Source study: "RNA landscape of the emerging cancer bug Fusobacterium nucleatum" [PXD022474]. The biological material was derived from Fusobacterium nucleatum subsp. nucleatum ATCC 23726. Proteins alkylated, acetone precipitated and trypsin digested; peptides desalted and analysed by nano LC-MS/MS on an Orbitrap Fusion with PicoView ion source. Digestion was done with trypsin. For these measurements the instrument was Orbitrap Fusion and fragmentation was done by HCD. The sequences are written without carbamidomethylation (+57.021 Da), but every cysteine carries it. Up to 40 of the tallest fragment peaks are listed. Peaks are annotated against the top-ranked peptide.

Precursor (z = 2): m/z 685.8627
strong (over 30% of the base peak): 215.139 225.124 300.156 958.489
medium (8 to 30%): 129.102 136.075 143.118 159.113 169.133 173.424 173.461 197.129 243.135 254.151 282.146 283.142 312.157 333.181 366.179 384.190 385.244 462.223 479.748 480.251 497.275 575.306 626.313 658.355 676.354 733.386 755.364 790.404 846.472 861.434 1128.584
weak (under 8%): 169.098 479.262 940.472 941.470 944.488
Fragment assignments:
- y1-H2O, 129.10
- internal-PA, 169.10
- a2, 215.14
- b2-H2O, 225.12
- b2, 243.14
- b3-H2O, 282.15
- internal-PAN, 283.14
- b3, 300.16
- y3, 333.18
- internal-PANT, 384.19
- y4, 462.22
- y9 2+, 479.75
- internal-PANTI, 497.28
- y5, 575.31
- internal-PANTIE, 626.31
- y6, 676.35
- y7, 790.40
- y8, 861.43
- y9-H2O, 940.47
- y9-NH3, 941.47
- y9, 958.49
- y11, 1128.58
Best match: ELGLPANTIEEGK
Confidence in the match: 0.99
Not ruled out: none close
Elemental formula: C59H99N15O22; Theoretical neutral mass: 1369.7089 Da; Mass error: +1.4 ppm; From protein: Alcohol dehydrogenase, iron-dependent (adh, D5REA9); Order taken from the database: E1-L2, E11-K13